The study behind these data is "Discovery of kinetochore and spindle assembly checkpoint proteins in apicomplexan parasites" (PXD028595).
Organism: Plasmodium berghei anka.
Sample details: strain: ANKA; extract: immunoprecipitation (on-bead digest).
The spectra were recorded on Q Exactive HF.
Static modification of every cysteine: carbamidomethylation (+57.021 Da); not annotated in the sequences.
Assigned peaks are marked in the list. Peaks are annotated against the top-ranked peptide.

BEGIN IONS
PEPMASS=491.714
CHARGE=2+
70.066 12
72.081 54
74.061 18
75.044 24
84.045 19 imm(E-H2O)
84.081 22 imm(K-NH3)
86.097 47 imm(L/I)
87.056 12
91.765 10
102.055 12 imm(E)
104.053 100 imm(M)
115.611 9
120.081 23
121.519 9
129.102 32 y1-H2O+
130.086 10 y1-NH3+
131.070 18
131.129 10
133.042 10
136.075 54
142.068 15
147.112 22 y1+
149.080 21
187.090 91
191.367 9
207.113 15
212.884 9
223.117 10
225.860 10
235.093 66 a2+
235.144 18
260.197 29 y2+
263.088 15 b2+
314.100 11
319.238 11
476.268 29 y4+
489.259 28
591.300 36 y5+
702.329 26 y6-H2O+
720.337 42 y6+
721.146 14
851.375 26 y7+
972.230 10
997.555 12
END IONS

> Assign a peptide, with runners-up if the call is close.
MMEN[Deamidated]SEIK (99%)

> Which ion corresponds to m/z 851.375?
Identity of m/z 851.375: y7+ - the last 7 residues (MENSEIK), charge 1+.